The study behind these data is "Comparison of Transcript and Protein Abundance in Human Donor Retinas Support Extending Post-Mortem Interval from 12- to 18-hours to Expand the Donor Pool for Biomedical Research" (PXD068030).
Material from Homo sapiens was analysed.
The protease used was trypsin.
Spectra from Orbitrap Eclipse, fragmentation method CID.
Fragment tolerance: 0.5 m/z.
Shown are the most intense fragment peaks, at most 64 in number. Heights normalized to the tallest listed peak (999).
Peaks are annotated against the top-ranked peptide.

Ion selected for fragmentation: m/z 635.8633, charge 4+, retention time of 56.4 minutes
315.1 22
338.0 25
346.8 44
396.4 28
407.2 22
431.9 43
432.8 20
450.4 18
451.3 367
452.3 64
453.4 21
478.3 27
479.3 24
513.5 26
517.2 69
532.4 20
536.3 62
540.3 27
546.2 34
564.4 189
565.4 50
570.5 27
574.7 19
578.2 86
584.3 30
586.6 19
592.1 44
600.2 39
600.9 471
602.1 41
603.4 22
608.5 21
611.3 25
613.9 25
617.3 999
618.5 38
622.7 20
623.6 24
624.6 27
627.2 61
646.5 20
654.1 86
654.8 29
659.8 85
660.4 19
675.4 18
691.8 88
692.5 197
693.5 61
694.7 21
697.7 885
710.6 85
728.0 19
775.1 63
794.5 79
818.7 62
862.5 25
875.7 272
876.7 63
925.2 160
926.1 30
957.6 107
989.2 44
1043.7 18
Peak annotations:
- 451.3: y1
- 564.4: y2
- 692.5: y3
- 646.5: b8²⁺
- 710.6: b9²⁺
- 775.1: b10²⁺
- 818.7: b11²⁺
- 875.7: b12²⁺
- 925.2: b13²⁺
- 989.2: b14²⁺
- 452.3: y1 isotope
- 565.4: y2 isotope
- 693.5: y3 isotope
Possible identities:
1) (+304.21)-LRPQTYDLQESNVQLK(+304.21) (0.99)
PTMs: a TMTpro tag on the N-terminus and a TMTpro tag on K16 | Elemental formula: C100[13C]14H188N26[15N]4O34 | Bond coverage: 8 of 15 | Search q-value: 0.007 | Protein match: Septin-8 (SEPTIN8, Q92599) | Precursor neutral mass: 2539.424 Da